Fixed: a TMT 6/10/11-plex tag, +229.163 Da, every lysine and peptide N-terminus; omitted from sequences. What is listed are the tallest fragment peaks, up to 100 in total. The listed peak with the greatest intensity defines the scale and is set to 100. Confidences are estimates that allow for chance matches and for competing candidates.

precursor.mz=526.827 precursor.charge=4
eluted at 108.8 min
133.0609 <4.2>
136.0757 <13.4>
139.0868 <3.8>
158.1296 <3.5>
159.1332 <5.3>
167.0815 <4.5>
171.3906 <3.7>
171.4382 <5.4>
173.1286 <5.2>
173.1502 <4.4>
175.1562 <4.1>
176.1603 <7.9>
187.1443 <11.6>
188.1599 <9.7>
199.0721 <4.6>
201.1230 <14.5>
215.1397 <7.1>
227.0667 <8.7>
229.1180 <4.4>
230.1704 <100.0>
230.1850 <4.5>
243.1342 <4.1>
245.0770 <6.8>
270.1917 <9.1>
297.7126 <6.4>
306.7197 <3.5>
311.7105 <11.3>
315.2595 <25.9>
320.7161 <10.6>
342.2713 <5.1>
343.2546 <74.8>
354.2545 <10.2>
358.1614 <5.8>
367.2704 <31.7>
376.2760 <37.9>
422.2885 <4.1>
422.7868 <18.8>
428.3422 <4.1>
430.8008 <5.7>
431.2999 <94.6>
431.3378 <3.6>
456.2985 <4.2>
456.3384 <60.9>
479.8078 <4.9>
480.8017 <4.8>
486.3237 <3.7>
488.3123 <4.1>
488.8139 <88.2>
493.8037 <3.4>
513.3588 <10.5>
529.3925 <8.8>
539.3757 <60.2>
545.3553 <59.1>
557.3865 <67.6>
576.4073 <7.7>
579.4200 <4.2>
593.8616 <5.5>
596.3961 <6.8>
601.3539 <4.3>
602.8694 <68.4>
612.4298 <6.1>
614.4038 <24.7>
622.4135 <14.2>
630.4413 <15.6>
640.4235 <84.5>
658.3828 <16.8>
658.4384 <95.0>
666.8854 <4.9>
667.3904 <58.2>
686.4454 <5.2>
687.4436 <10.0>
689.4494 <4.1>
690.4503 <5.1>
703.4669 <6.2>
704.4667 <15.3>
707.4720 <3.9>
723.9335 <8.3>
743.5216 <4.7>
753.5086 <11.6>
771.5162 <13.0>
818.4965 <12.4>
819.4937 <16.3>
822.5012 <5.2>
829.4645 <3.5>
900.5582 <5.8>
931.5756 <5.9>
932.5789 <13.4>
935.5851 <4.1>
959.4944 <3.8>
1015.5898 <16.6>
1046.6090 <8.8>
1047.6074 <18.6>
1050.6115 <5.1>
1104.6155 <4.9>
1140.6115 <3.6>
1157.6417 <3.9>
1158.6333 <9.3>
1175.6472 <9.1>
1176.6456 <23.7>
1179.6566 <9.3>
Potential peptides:
  ILTTIEDLDQKK - 0.99
Molecular formula: C86[13C]12H169N18[15N]3O28 | Matched intensity: 73% | Bond coverage: 11 of 11 | Organism: Homo sapiens | Observed mass: 2103.279 Da | Order not fixed by the main ion series: none
What each peak is: 187.1443 -> int(LT-CO) | 201.1230 -> int(DL-CO) | 215.1397 -> int(LT) | 227.0667 -> int(ED-H2O) | 229.1180 -> int(DL) | 230.1704 -> whole tag | 243.1342 -> int(IE) | 245.0770 -> int(ED) | 315.2595 -> a_1+ | 343.2546 -> b_1+ | 358.1614 -> int(IED) | 367.2704 -> y_2++ | 376.2760 -> y_1+ | 422.7868 -> y_3-NH3++ | 428.3422 -> a_2+ | 431.2999 -> y_3++ | 456.3384 -> b_2+ | 479.8078 -> y_4-H2O++ | 486.3237 -> int(QK) | 488.8139 -> y_4++ | 529.3925 -> a_3+ | 539.3757 -> b_3-H2O+ | 545.3553 -> y_5++ | 557.3865 -> b_3+ | 593.8616 -> y_6-H2O++ | 601.3539 -> int(DQK) | 602.8694 -> y_6++ | 630.4413 -> a_4+ | 640.4235 -> b_4-H2O+ | 658.3828 -> y_7-H2O++ | 658.4384 -> b_4+ | 667.3904 -> y_7++ | 723.9335 -> y_8++ | 743.5216 -> a_5+ | 753.5086 -> b_5-H2O+ | 771.5162 -> b_5+ | 900.5582 -> b_6+ | 1015.5898 -> b_7+

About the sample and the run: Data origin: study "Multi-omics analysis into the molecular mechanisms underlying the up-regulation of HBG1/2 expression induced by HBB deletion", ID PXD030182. Species: Homo sapiens. The study asks how homozygous knockout of HBB in the human erythroid progenitor cell line HUDEP2 leads to up-regulation of HBG1/2 (fetal globin). Wild-type and HBB-knockout cells (three biological replicates each) were compared by ATAC-seq, RNA-seq, TMT-labelled proteomics and TiO2-enriched phosphoproteomics. Proteolytic enzyme: trypsin. Peptides were fragmented with HCD and the spectra were recorded on LTQ Orbitrap.